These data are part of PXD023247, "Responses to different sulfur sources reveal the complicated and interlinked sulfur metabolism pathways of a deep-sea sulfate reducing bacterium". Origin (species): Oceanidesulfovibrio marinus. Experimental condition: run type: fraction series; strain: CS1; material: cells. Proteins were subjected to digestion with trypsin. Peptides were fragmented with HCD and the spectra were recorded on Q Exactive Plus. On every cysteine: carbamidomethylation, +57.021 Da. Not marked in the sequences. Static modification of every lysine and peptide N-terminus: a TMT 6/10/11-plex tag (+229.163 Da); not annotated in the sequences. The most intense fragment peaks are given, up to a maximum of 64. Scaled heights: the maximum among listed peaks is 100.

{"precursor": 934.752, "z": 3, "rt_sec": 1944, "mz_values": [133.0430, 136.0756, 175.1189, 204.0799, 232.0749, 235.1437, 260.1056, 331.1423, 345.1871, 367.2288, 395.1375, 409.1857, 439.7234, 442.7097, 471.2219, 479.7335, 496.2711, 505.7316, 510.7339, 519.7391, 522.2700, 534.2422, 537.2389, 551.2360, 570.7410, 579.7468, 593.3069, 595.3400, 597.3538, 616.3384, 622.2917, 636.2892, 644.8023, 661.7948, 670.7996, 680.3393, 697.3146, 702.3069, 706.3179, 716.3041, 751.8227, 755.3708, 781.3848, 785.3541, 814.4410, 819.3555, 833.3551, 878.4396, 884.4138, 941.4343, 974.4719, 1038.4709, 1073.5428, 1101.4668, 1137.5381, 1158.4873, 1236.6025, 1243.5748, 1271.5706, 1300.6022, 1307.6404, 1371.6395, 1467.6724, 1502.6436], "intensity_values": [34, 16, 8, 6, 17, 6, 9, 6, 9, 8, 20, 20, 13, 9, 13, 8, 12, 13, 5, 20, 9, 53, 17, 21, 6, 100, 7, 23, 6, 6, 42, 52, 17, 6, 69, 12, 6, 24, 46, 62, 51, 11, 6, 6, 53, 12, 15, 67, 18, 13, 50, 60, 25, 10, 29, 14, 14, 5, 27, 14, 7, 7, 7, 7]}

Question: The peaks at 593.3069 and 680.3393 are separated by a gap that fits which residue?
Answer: For a gap of 87.0324, the match is serine (S), with residue mass 87.0320.

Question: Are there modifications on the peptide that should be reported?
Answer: Yes, report oxidation on M21.

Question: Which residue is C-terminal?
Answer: Arginine (R)

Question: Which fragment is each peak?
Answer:
| m/z | ion |
|---|---|
| 175.1189 | y1 |
| 409.1857 | y3 |
| 522.2700 | y4 |
| 593.3069 | y5 |
| 680.3393 | y6 |
| 781.3848 | y7 |
| 878.4396 | y8 |
| 439.7234 | y8(2+) |
| 1038.4709 | y9 |
| 519.7391 | y9(2+) |
| 1137.5381 | y10 |
| 1300.6022 | y11 |
| 1371.6395 | y12 |
| 367.2288 | b1 |
| 496.2711 | b2 |
| 595.3400 | b3 |
| 755.3708 | b4 |
| 884.4138 | b5 |
| 442.7097 | b5(2+) |
| 941.4343 | b6 |
| 471.2219 | b6(2+) |
| 1101.4668 | b7 |
| 551.2360 | b7(2+) |
| 1158.4873 | b8 |
| 579.7468 | b8(2+) |
| 1271.5706 | b9 |
| 636.2892 | b9(2+) |
| 716.3041 | b10(2+) |
| 1502.6436 | b11 |
| 751.8227 | b11(2+) |
| 833.3551 | b12(2+) |
| 345.1871 | y3-CH4SO |
| 616.3384 | y6-CH4SO |
| 814.4410 | y8-CH4SO |
| 974.4719 | y9-CH4SO |
| 510.7339 | y9-H2O(2+) |
| 1073.5428 | y10-CH4SO |
| 1236.6025 | y11-CH4SO |
| 1307.6404 | y12-CH4SO |
| 1467.6724 | y13-CH4SO |
| 570.7410 | b8-H2O(2+) |
| 1243.5748 | a9 |
| 204.0799 | internal CA-CO |
| 232.0749 | internal CA |
| 260.1056 | internal VC |
| 331.1423 | internal CGL |
| 395.1375 | internal CAY |
| 133.0430 | imm. C(cam) |
| 136.0756 | imm. Y |

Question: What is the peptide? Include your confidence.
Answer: HEVCEGCGLCAYVCPTSAISM(ox)R
Conf.: 99%
Runners-up: none found